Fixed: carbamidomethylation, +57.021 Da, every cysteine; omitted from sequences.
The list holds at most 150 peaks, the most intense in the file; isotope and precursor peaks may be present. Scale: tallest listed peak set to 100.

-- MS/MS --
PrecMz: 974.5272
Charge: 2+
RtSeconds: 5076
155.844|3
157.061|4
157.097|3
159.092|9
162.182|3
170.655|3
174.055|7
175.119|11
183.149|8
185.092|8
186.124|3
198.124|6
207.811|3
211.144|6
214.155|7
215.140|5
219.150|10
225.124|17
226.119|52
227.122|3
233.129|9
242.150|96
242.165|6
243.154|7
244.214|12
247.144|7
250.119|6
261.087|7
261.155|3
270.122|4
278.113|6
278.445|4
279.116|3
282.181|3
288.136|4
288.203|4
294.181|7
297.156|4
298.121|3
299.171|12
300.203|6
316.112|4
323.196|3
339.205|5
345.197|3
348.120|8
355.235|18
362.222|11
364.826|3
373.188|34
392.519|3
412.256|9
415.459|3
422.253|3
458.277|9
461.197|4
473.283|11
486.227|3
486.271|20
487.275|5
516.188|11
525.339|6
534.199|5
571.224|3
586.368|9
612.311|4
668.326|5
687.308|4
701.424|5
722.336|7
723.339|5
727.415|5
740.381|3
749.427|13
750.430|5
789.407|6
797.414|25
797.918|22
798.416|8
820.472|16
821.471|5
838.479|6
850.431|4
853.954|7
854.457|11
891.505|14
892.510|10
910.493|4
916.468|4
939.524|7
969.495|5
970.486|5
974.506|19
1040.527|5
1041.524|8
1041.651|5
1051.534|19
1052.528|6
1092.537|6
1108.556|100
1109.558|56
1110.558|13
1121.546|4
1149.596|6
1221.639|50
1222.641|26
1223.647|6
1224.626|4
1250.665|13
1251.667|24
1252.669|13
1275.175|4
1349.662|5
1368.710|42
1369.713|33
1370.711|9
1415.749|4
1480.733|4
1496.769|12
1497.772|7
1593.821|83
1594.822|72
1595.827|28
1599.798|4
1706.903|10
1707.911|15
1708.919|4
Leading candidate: IQLPQFIGCAAYLGQIR [near certain]
PTMs: only the fixed ones
Monoisotopic mass: 1947.0400 Da
Matched intensity: 71%
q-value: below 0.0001
Protein: Grainin, putative (EHI_120360, B1N4A1)
Taxon: Entamoeba histolytica
Observed mass: 1947.040 Da
Order not shown by the fragments: I1-Q2, G14-Q15
Fragment matches:
y1: 175.119
int(LP-CO): 183.149
int(PQ-CO): 198.124
int(LP): 211.144
a2: 214.155
b2-NH3: 225.124
int(PQ): 226.119
int(PQ) M+1: 227.122
b2: 242.150
b2 M+1: 243.154
y2: 288.203
int(LGQ): 299.171
int(QLP): 339.205
b3: 355.235
int(PQF): 373.188
int(LGQI): 412.256
y4: 473.283
int(LPQF): 486.271
int(LPQF) M+1: 487.275
y5: 586.368
b6: 727.415
y13-NH3^2+: 740.381
y6: 749.427
y6 M+1: 750.430
y14^2+: 797.414
y14^2+ M+1: 797.918
y14^2+ M+2: 798.416
y7: 820.472
y7 M+1: 821.471
y15^2+: 853.954
y15^2+ M+1: 854.457
y8: 891.505
y8 M+1: 892.510
b9-NH3: 1040.527
y9: 1051.534
y9 M+1: 1052.528
y10: 1108.556
y10 M+1: 1109.558
y10 M+2: 1110.558
y11: 1221.639
y11 M+1: 1222.641
y11 M+2: 1223.647
y12: 1368.710
y12 M+1: 1369.713
y12 M+2: 1370.711
y13: 1496.769
y13 M+1: 1497.772
y14: 1593.821
y14 M+1: 1594.822
y14 M+2: 1595.827
y15: 1706.903
y15 M+1: 1707.911
y15 M+2: 1708.919

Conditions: The origin of the sample is Entamoeba histolytica HM-1:IMSS. Recorded for this sample: strain: HM-1:IMSS; material: trophozoites; genotype: HA-EhRacM overexpression; treatment: DSP crosslinking; medium: BIS medium; extract: anti-HA co-immunoprecipitation eluate. Enzyme used for proteolysis: trypsin. Analysis was carried out on Orbitrap Fusion Lumos.